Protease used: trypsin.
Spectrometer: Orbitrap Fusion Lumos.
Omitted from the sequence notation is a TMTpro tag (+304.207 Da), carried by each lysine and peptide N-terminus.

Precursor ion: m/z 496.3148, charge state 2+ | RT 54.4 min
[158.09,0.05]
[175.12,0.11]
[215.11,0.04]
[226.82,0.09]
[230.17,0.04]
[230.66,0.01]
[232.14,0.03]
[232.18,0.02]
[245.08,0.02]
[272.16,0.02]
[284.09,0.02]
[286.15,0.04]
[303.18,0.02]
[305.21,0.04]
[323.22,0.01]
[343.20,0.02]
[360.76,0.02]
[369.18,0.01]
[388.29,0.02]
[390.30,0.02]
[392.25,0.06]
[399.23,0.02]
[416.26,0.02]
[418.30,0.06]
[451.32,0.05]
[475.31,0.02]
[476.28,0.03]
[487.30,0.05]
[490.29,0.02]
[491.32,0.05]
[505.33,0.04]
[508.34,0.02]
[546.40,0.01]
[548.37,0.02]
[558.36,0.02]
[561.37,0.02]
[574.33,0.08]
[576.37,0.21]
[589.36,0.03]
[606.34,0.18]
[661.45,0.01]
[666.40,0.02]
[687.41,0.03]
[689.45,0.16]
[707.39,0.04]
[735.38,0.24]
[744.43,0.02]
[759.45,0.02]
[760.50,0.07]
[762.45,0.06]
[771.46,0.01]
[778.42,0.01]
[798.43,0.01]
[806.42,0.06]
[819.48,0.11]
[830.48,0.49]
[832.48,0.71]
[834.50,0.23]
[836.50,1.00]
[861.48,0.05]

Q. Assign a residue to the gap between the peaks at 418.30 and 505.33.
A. The gap equals 87.03 and corresponds to serine (S), which has a residue mass of 87.03.

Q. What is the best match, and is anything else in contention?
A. LSALAGR
How sure: 99%
Competing matches: none

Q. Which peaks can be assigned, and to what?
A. 158.09 -> y1-17, 175.12 -> y1, 215.11 -> y2-17, 232.14 -> y2, 272.16 -> SAL internal, 286.15 -> y3-17, 303.18 -> y3, 305.21 -> intact tag, 343.20 -> SALA internal, 390.30 -> a1, 399.23 -> y4-17, 416.26 -> y4, 418.30 -> b1, 487.30 -> y5, 505.33 -> b2, 548.37 -> a3, 558.36 -> b3-18, 574.33 -> y6, 576.37 -> b3, 661.45 -> a4, 689.45 -> b4

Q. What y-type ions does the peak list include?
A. y1, y2, y3, y4, y5 and y6.